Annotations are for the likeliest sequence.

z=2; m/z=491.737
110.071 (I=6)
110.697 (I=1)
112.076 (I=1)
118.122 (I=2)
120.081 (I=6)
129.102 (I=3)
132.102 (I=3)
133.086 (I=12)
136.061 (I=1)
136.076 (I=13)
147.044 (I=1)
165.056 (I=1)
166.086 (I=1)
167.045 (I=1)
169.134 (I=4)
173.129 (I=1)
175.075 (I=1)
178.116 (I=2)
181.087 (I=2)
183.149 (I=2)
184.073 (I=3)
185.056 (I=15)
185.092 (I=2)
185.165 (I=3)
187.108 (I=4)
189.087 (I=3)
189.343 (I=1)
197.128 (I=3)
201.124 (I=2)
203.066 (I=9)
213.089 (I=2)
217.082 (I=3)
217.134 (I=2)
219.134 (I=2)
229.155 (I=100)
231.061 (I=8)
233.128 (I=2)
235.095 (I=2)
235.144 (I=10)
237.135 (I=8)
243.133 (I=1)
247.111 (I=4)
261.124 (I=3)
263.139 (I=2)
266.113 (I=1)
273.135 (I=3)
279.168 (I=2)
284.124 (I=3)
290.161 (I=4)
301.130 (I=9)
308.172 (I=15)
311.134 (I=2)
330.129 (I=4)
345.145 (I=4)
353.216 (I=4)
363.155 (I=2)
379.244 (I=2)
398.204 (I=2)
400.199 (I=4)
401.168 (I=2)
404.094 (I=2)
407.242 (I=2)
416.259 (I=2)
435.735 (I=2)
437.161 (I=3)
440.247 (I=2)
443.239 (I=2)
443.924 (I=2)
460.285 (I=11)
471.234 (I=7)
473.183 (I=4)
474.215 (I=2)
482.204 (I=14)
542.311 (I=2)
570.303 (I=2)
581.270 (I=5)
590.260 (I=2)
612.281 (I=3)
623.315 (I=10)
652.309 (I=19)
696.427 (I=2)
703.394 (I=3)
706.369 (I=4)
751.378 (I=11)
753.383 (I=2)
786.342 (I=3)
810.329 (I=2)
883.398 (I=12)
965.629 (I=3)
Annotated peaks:
ion	m/z
y1 +L	132.10
y2 +M	263.14
y3 +H	400.20
y5 +PD	612.28
y7 +SS	786.34
y8 +P	883.40
b2 +VP	197.13
a2	169.13
Imm-H	110.07
Sequence: VPSSPDHML [90%]
Calculated mass: 981.4590 Da; Share of listed intensity explained: 9%; Bonds covered: 6 of 8; Source protein: Tyrosine-protein phosphatase non-receptor type 18 (PTPN18, Q99952); Measured neutral mass: 981.459 Da; Order not shown by the fragments: P5-D6
Probably co-isolated: DDVAVHYY (2+, m/z 491.22): b2 231.06, b3 330.13, y2 345.15, b4 401.17, y3 482.20, y4 581.27, y5 652.31, y6 751.38

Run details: Material from Homo sapiens was analysed. The sample: material: primary tumor tissue (rectum); clinical group: rectum adenocarcinoma; extract: HLA class I peptides (W6/32 immunoprecipitation). The peptides were measured without protease digestion. Acquired on Orbitrap Ascend.